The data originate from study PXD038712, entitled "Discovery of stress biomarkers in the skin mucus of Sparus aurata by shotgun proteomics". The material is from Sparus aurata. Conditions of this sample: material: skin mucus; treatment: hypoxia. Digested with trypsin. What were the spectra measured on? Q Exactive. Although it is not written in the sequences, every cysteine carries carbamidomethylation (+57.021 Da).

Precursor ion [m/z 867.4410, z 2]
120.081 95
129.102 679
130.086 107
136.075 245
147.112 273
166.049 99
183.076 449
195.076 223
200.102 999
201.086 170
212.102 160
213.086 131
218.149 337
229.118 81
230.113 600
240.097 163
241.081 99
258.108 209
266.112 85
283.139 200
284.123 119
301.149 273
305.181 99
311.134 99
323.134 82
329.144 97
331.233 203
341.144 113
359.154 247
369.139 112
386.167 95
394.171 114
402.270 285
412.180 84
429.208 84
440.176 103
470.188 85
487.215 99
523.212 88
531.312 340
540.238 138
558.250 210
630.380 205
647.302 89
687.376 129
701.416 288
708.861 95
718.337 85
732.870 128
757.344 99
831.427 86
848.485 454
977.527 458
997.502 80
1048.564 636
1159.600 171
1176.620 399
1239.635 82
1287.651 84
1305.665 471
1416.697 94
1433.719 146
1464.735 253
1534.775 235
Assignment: AQTQEQAEFAVEALAK, 99%
Mods: none | Molecular formula: C75H120N20O27 | Precursor error: +2.5 ppm | Matched intensity: 81% | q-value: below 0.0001 | Taxon: Sparus aurata | Observed mass: 1732.867 Da | Order not shown by the fragments: A1-Q2
Ions assigned:
  147.112 y1
  218.149 y2
  331.233 y3
  402.270 y4
  531.312 y5
  630.380 y6
  701.416 y7
  848.485 y8
  977.527 y9
  1048.564 y10
  1176.620 y11
  1305.665 y12
  1433.719 y13
  1534.775 y14
  200.102 b2
  301.149 b3
  429.208 b4
  558.250 b5
  757.344 b7
  129.102 y1-H2O
  130.086 y1-NH3
  1159.600 y11-NH3
  1287.651 y12-H2O
  1416.697 y13-NH3
  183.076 b2-NH3
  283.139 b3-H2O
  284.123 b3-NH3
  412.180 b4-NH3
  540.238 b5-H2O
  201.086 internal-AE
  212.102 internal-QT-H2O
  229.118 internal-VE
  230.113 internal-QT
  240.097 internal-QE-H2O
  258.108 internal-QE
  311.134 internal-EQA-H2O
  329.144 internal-EQA
  341.144 internal-TQE-H2O
  359.154 internal-TQE
  386.167 internal-QEQ
  487.215 internal-QTQE
  120.081 Imm-F